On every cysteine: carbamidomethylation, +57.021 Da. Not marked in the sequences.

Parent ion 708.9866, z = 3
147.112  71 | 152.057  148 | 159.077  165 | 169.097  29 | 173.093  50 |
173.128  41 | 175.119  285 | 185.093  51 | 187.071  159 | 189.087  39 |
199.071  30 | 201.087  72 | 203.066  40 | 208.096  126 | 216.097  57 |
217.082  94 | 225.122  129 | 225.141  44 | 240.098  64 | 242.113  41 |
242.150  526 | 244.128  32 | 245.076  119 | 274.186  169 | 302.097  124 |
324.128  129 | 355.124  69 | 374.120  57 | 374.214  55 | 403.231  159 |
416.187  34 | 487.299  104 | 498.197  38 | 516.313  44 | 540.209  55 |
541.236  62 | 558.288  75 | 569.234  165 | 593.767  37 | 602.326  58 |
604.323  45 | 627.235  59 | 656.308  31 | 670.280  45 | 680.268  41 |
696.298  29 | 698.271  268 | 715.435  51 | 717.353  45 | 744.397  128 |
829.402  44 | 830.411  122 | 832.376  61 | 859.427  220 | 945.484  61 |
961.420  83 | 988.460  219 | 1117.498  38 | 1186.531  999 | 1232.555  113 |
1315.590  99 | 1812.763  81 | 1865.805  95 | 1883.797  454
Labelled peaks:
y1 175.12
y3 374.21
y4 487.30
y5 602.33
y6 717.35
y7 832.38
y8 961.42
y10 1186.53
y10(2+) 593.77
y16 1812.76
y17 1883.80
b2 242.15
y17-18 1865.81
b2-17 225.12
AS internal 159.08
EG internal 187.07
SE-28 internal 189.09
SE-18 internal 199.07
SE internal 217.08
ED internal 245.08
EGH internal 324.13
Interpretation: LQASSEGHEPQEDDDLAQR, 99%
PTMs: none
Molecular formula: C85H133N27O37
Share of listed intensity explained: 52%
Species: Mus musculus
Observed mass: 2123.938 Da

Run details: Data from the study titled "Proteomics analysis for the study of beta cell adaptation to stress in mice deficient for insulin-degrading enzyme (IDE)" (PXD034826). Sample origin: Mus musculus. Sample conditions: strain: NOD; material: pancreatic islets. Proteins were proteolysed with trypsin. MS instrument: timsTOF. Charge deconvolution was applied to those fragments whose charge was readable.